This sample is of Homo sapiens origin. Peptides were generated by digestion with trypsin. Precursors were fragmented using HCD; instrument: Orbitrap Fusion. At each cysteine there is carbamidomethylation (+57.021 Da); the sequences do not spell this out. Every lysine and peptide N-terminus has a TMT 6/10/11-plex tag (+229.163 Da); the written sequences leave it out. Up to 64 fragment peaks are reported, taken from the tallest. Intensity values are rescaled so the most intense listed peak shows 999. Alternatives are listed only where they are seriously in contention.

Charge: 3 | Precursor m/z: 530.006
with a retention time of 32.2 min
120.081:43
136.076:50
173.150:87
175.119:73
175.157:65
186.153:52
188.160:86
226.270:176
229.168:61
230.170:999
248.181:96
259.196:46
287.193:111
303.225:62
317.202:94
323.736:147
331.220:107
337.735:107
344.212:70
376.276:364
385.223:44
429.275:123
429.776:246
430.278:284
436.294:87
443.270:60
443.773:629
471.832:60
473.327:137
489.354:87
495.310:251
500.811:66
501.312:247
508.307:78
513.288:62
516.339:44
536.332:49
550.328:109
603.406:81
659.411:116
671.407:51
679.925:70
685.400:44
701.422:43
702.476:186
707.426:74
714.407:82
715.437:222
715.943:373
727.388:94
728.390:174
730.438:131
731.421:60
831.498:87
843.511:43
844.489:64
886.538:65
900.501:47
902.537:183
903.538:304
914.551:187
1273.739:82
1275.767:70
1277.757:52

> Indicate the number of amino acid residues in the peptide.
It contains 8 residues.

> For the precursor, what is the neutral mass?
Applying (m/z − 1.00728) × 3 yields 1586.996 Da.

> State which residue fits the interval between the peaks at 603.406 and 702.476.
The residue matching the gap of 99.070 is valine (V), residue mass 99.068.

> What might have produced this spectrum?
SKPDVNLK (99%)

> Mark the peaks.
whole tag at 230.170; b1 at 317.202; b2(2+) at 337.735; y1 at 376.276; b4(2+) at 443.773; y2 at 489.354; b6(2+) at 550.328; y3 at 603.406; y4 at 702.476; b4 at 886.538; y6 at 914.551

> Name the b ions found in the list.
b1, b2, b4 and b6.

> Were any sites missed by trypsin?
No, none.

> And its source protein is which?
Ubiquitin carboxyl-terminal hydrolase 40 (USP40, Q9NVE5), residues 326 to 333.

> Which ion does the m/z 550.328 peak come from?
The signal at m/z 550.328 corresponds to b6(2+), namely the first 6 residues (SKPDVN), charge 2+.